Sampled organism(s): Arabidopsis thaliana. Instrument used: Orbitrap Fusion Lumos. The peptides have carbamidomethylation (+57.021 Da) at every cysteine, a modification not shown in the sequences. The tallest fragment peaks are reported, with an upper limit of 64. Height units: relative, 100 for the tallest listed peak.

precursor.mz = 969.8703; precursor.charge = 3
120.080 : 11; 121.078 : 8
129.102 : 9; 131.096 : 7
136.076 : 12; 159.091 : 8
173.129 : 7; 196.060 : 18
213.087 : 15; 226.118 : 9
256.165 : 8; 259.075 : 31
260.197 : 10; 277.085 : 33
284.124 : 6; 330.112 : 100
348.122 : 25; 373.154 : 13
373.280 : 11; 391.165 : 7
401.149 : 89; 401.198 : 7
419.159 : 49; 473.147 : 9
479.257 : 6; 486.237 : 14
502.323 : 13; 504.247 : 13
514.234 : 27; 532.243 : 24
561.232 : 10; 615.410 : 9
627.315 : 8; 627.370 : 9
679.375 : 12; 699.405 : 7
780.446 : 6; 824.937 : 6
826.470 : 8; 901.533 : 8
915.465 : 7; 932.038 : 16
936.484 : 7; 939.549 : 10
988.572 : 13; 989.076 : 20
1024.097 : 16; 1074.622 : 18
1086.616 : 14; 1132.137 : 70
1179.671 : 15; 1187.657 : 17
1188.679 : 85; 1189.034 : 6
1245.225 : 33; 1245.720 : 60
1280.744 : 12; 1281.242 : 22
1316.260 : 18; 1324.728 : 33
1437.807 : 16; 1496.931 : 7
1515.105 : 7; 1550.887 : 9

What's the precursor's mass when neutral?
It comes to 2906.589 Da, via (m/z − 1.00728) × 3.

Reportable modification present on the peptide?
Yes, record oxidation on M2.

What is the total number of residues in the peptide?
Length: 28 residues.

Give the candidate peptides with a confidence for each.
EM(ox)AAILDTALLQALLHTGQSGAAIELLK
Chance of being right: 99%
Other contenders: none found

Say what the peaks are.
y2+ (260.197), y3+ (373.280), y4+ (502.323), y5+ (615.410), y9+ (901.533), y11+ (1086.616), y12+ (1187.657), y13+ (1324.728), y14+ (1437.807), y15+ (1550.887), y18++ (932.038), y19++ (988.572), y20++ (1024.097), y21++ (1074.622), y22++ (1132.137), y23++ (1188.679), y24++ (1245.225), y25++ (1280.744), y26++ (1316.260), b2+ (277.085), b3+ (348.122), b4+ (419.159), b5+ (532.243), y1-H2O+ (129.102), y23-H2O++ (1179.671), b2-CH4SO+ (213.087), b2-H2O+ (259.075), b3-CH4SO+ (284.124), b3-H2O+ (330.112), b4-H2O+ (401.149), b5-H2O+ (514.234), b6-H2O+ (627.315), a4+ (391.165), a5+ (504.247), int. AAI (256.165), int. LDTA (401.198), y19++ M+1 (989.076), y24++ M+1 (1245.720), y25++ M+1 (1281.242)

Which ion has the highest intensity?
At m/z 330.112: b3-H2O+, corresponding to the first 3 residues (EMA), charge 1+ after loss of water.

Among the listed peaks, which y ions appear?
y2, y3, y4, y5, y9, y11, y12, y13, y14, y15, y18, y19, y20, y21, y22, y23, y24, y25 and y26.